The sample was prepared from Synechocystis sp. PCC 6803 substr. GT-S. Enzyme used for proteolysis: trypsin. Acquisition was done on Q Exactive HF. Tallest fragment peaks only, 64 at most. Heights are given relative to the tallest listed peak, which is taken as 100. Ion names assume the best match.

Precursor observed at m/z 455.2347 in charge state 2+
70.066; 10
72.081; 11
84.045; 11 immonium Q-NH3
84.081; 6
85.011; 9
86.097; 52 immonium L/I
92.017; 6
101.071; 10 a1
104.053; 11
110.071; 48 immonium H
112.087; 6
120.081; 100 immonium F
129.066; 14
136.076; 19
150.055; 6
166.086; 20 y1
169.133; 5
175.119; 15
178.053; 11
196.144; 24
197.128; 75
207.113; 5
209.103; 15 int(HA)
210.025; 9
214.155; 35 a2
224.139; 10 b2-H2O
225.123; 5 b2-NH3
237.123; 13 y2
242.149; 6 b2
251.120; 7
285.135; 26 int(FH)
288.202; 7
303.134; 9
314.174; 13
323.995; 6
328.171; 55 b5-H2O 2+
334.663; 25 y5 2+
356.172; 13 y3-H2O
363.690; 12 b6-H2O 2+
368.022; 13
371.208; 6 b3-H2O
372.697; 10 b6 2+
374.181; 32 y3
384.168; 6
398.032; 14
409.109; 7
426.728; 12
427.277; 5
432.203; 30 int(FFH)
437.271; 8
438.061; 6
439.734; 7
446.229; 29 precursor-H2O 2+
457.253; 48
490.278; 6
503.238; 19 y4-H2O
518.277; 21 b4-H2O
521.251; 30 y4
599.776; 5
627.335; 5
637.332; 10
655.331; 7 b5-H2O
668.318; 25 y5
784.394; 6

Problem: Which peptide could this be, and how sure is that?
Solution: QIFFHAF
ID confidence: 98%

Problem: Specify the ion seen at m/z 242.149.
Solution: The identity of the m/z 242.149 peak is b2: the first 2 residues (QI), charge 1+.

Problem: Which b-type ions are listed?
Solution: b2 and b6.

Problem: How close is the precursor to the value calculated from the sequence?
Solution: The expected m/z is 455.2345, making the error +0.4 ppm.